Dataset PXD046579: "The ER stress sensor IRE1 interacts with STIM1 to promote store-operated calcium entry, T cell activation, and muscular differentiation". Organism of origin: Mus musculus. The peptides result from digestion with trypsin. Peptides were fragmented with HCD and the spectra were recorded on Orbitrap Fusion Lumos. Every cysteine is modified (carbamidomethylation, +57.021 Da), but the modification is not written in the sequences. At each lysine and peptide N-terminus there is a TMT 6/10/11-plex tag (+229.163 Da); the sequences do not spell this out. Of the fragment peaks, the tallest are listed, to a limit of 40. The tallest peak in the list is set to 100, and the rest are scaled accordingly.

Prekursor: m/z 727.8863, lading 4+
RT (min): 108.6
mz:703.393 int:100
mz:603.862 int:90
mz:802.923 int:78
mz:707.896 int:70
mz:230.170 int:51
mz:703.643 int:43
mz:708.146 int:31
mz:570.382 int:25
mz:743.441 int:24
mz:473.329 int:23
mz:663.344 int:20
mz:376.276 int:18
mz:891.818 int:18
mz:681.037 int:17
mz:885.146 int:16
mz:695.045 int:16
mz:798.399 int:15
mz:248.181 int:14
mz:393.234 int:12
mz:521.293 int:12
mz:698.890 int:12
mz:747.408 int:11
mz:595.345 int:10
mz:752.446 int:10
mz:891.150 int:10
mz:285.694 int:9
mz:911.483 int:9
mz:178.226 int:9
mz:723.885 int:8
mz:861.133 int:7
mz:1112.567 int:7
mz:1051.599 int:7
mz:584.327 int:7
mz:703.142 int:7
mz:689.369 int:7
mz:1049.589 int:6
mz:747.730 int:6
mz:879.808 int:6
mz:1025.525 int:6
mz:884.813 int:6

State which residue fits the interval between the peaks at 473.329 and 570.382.
The gap is 97.053, which matches proline (P), residue mass 97.053.

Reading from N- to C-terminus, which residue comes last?
It is lysine (K).

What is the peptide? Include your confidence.
YQYGGLNSGRPVT[Phospho]PPRTANPPK 0.98

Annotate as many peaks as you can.
230.170,whole tag
285.694,y3 2+
376.276,y1
393.234,b1
473.329,y2
521.293,b2
570.382,y3
595.345,y9-NH3 2+
603.862,y9 2+
663.344,b10 2+
703.393,p-H3PO4 4+
703.643,p-H3PO4 4+ 13C
743.441,y12-H3PO4 2+
798.399,b5
802.923,b13-H3PO4 2+
911.483,b6
1025.525,b7
1112.567,b8